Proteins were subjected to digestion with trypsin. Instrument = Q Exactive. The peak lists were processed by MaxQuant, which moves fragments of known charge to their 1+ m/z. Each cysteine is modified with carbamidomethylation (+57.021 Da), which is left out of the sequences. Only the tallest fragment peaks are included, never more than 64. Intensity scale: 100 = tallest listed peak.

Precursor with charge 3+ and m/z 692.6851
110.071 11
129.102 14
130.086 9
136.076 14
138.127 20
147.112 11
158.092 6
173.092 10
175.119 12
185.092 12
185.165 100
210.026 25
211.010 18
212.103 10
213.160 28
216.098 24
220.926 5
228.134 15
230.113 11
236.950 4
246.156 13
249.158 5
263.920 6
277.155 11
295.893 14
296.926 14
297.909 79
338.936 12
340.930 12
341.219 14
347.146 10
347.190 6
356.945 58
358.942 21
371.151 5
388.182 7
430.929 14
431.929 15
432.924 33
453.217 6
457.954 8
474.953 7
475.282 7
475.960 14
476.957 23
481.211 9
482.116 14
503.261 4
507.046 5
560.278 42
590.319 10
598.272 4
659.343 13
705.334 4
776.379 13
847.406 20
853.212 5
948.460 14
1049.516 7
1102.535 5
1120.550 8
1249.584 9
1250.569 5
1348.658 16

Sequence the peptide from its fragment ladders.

The precursor m/z of 692.6851 at charge 3+ translates to a neutral mass of 2075.033 Da.

The y series is read from the C-terminus and starts from water plus a proton (19.018):
y1 147.112: +128.094 = K
y3 347.190: +200.078 = maybe A + E; order not shown
y4 475.282: +128.092 = K
y5 590.319: +115.037 = D
y6 705.334: +115.015 = D
y7 776.379: +71.045 = A
y8 847.406: +71.027 = A
y9 948.460: +101.054 = T
y10 1049.516: +101.056 = T
y11 1120.550: +71.034 = A
y12 1249.584: +129.034 = E
y13 1348.658: +99.074 = V
Subtracting the last y ion from MH+: 727.38 = a gap, left open

The b series goes from the N-terminus, and its starting value is a proton (1.007):
b2 213.160: +212.153 = maybe L/I + V; order not shown
b3 341.219: +128.059 = Q

The complement of y 1348.658 lies 387.17 from b 341.219: a gap, left open

Partial sequence: [212.153 Da]Q[387.17 Da]VEATTAADDK[200.078 Da]K.

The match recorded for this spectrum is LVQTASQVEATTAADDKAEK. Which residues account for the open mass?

- LV: calculated 212.152, observed 212.153
- TASQ: calculated 387.175, observed 387.17
- AE: calculated 200.080, observed 200.078
Whole peptide: calculated 2075.038 Da, measured 2075.033.

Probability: 99%
Interpreted peaks:
147.112  y1
347.190  y3
475.282  y4
590.319  y5
705.334  y6
776.379  y7
847.406  y8
948.460  y9
1049.516  y10
1120.550  y11
1249.584  y12
1348.658  y13
213.160  b2
341.219  b3
129.102  y1-H2O
130.086  y1-NH3
1102.535  y11-H2O
185.165  a2
388.182  int. QTAS